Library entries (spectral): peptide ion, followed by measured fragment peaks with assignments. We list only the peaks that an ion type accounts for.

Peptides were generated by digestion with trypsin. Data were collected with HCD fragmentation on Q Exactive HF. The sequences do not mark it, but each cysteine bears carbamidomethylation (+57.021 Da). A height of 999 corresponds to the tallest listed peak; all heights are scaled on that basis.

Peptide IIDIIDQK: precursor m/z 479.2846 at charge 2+
101.072 55 imm(Q)
129.103 130 y1-H2O
130.087 45 y1-NH3
147.113 103 y1
199.181 999 a2
201.123 201 ID-CO internal
216.099 28 DQ-CO internal
227.175 169 b2
229.118 313 ID internal
244.093 68 DQ internal
257.161 180 y2-H2O
258.145 357 y2-NH3
275.171 268 y2
342.203 227 b3
357.177 38 IDQ internal
372.189 29 y3-H2O
373.172 48 y3-NH3
390.198 245 y3
455.285 30 b4
457.230 76 DIID internal
503.282 140 y4
616.365 114 y5
714.374 41 y6-NH3
731.394 490 y6
844.479 157 y7
Estimated probability: 99%